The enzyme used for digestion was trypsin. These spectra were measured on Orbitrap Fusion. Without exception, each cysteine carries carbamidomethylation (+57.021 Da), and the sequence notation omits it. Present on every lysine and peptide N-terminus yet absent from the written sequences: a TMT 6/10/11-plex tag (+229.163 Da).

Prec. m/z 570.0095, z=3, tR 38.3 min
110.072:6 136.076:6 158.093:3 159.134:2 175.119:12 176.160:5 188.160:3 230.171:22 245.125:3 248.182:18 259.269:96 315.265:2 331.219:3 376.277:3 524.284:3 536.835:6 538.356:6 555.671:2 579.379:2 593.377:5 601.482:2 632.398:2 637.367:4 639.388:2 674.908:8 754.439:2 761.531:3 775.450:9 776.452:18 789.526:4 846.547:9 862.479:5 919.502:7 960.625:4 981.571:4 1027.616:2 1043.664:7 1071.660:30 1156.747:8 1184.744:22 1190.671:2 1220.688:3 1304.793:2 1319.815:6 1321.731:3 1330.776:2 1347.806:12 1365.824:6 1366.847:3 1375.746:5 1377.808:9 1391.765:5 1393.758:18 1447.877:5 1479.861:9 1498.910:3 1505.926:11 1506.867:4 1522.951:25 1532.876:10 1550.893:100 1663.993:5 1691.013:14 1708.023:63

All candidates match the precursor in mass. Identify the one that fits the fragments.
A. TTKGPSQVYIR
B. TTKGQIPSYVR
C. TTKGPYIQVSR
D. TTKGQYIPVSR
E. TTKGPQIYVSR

E
The matched b and y ions number 7 for A, 9 for B, 8 for C, 8 for D and 12 for E.

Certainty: very strong
Peak assignments:
- imm(Y), 136.076
- y1-NH3+, 158.093
- y1+, 175.119
- intact tag, 230.171
- y2-NH3+, 245.125
- b1+, 331.219
- y4+, 524.284
- y5+, 637.367
- a3+, 761.531
- b3+, 789.526
- b4+, 846.547
- y7+, 862.479
- y8+, 919.502
- a6+, 1043.664
- b6+, 1071.660
- a7+, 1156.747
- b7+, 1184.744
- a8+, 1319.815
- b8-NH3+, 1330.776
- b8+, 1347.806
- y10+, 1377.808
- p+, 1708.023